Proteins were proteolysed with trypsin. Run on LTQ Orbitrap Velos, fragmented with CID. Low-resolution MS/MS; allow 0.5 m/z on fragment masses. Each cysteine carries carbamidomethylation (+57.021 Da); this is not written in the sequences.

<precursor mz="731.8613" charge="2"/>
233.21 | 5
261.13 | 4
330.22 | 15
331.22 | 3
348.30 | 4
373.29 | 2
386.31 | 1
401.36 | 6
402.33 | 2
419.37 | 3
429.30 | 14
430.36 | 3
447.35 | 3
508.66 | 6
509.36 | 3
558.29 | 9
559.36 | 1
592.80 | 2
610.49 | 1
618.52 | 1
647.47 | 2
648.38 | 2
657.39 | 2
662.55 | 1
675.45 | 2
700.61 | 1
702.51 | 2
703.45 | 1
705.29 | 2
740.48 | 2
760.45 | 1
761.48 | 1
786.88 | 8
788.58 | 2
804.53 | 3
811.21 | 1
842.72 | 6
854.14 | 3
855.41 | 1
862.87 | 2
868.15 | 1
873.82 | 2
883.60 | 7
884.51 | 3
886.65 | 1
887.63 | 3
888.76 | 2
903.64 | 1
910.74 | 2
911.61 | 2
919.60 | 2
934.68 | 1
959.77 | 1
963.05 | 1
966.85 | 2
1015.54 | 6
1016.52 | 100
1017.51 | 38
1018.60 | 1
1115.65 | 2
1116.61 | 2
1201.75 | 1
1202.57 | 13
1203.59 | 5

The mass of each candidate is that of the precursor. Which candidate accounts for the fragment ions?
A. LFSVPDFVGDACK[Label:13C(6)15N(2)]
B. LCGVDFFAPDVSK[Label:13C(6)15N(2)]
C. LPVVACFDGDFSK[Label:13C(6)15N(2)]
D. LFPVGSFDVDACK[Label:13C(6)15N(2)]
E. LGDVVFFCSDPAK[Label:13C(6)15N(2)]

Choice A (LFSVPDFVGDACK[Label:13C(6)15N(2)]).

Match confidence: very high
Labelled peaks:
558.29 y5
657.39 y6
804.53 y7
1016.52 y9
1115.65 y10
1202.57 y11
261.13 b2
348.30 b3
447.35 b4
330.22 b3-H2O
429.30 b4-H2O
887.63 b8-H2O
233.21 a2
419.37 a4
430.36 b4-H2O 13C
559.36 y5 13C
888.76 b8-H2O 13C
1017.51 y9 13C
1116.61 y10 13C
1203.59 y11 13C